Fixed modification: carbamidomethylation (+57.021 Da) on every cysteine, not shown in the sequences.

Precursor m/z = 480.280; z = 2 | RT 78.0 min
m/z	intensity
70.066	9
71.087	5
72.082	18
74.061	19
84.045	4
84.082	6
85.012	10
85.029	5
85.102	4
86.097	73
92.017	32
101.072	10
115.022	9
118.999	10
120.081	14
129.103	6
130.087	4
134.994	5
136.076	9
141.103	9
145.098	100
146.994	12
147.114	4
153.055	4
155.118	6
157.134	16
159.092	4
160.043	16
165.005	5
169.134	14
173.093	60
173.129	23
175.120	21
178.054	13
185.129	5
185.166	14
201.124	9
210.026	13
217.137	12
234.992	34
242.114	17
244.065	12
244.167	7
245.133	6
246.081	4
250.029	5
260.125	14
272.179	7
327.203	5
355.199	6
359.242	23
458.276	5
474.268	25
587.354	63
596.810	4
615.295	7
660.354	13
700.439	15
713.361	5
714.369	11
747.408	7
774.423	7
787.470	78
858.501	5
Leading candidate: TASIIDAIR
Certainty: high
Theoretical neutral mass: 958.5447 Da | Share of listed intensity explained: 57% | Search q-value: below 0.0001 | Precursor neutral mass: 958.545 Da
Annotated peaks:
- 74.061: a1
- 86.097: imm L/I
- 145.098: a2
- 157.134: internal AI-CO
- 173.093: b2
- 173.129: internal SI-CO
- 175.120: y1
- 185.129: internal AI
- 201.124: internal SI
- 242.114: b3-H2O
- 260.125: b3
- 355.199: b4-H2O
- 359.242: y3
- 474.268: y4
- 587.354: y5
- 700.439: y6
- 787.470: y7
- 858.501: y8

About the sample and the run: Proteolytic enzyme: trypsin. The mass spectrometer was Q Exactive.